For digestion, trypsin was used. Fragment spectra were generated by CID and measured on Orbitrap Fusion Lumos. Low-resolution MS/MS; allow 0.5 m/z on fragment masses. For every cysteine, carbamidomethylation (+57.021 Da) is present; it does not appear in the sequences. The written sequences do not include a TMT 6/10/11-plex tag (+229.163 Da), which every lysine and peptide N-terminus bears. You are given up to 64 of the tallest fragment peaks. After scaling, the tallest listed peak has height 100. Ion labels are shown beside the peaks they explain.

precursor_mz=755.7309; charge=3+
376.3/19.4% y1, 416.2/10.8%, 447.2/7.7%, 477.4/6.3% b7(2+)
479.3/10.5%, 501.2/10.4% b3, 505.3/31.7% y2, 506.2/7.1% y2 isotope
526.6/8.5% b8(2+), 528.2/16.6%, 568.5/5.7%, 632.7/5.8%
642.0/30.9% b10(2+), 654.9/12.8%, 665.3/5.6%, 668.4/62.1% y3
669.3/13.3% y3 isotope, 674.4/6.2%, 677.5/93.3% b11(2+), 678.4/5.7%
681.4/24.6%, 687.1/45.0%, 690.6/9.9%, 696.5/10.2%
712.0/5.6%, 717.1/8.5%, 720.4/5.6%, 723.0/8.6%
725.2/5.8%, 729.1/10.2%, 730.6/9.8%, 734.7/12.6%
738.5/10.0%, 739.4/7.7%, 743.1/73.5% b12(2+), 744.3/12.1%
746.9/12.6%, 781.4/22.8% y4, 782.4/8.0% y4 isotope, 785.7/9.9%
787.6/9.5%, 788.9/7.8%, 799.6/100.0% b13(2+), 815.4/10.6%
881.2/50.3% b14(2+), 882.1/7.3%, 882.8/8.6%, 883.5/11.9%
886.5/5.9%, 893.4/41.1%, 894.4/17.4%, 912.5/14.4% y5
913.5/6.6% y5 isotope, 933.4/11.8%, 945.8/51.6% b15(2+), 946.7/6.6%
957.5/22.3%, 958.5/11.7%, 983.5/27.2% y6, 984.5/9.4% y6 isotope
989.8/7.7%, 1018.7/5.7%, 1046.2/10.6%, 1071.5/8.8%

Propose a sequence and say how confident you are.
VGDLHSDVTEAMLYEK
Match probability: 0.99
Close rivals: none

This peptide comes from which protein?
Polyadenylate-binding protein (Pabpc4, G3V9N0), residues 15 to 30.

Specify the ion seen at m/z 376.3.
Assignment for m/z 376.3: y1, i.e. the last residue (K), charge 1+.